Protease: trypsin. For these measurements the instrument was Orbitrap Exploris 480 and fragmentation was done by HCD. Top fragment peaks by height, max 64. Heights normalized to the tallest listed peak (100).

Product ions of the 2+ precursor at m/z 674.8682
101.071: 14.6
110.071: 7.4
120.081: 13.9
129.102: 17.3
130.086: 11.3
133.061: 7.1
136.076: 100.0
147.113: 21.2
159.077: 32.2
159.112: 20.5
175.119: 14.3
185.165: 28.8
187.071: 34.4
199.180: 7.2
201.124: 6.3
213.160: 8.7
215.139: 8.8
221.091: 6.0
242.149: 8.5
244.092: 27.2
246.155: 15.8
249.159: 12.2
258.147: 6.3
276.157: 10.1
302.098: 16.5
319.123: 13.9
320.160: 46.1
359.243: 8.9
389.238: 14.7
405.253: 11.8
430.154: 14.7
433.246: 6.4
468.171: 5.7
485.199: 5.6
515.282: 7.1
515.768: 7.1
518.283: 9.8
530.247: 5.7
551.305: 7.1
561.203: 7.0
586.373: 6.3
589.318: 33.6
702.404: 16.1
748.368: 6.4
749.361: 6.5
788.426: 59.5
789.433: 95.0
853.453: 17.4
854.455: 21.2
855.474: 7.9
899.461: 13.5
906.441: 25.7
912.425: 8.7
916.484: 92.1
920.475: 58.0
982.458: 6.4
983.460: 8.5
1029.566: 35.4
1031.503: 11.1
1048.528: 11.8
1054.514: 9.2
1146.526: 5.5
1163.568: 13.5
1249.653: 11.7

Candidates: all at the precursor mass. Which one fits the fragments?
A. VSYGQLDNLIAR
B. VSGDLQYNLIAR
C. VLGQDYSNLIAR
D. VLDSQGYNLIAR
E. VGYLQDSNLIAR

E.

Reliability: very high, 99%
Ion assignments:
175.12	y1
246.16	y2
359.24	y3
586.37	y5
788.43	y7
916.48	y8
1029.57	y9
515.28	y9 2+
1249.65	y11
320.16	b3
433.25	b4
899.46	y8-NH3
129.10	a2
101.07	imm. Q
136.08	imm. Y
Apparently also in the isolation window: DADQMSIAEIEK/2 at m/z 675.32, with y1 147.11, b2 187.07, y2 276.16, b3 302.10, y3 389.24, b4 430.15, y4 518.28, y5 589.32, y6 702.40, y7 789.43, y8 920.48, y9 1048.53, y10 1163.57